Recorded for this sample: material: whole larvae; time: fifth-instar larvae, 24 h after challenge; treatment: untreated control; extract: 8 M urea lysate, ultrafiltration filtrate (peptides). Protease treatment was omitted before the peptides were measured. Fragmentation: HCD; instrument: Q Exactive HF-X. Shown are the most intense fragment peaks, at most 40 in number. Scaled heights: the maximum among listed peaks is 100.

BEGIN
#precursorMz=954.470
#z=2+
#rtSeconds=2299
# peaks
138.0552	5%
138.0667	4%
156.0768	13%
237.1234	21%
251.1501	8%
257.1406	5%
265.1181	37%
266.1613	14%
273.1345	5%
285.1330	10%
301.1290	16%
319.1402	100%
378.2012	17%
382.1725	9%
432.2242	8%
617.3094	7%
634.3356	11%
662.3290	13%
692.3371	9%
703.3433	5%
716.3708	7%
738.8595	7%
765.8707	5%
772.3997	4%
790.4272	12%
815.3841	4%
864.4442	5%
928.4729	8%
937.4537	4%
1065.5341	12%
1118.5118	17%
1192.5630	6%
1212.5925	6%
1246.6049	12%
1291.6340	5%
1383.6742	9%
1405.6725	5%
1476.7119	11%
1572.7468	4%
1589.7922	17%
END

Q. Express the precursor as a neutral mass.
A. 1906.925 Da = 2 × (m/z − 1.00728).

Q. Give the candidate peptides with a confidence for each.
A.
* TYIFHKSEADVNAIHY (0.99)

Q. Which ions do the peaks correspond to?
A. {"319.1402": "y2 +HY", "432.2242": "y3 +I", "617.3094": "y5 +NA", "716.3708": "y6 +V", "1118.5118": "y10", "1246.6049": "y11 +K", "1383.6742": "y12 +H", "692.3371": "y12++", "765.8707": "y13++ +F", "265.1181": "b2 +TY", "378.2012": "b3 +I", "662.3290": "b5 +FH", "790.4272": "b6 +K", "1192.5630": "b10", "1291.6340": "b11 +V", "1405.6725": "b12 +N", "703.3433": "b12++", "1476.7119": "b13 +A", "738.8595": "b13++", "1589.7922": "b14 +I", "301.1290": "y2-H2O", "237.1234": "a2", "634.3356": "a5", "251.1501": "int IH", "257.1406": "int FH-CO", "266.1613": "int HK", "285.1330": "int FH"}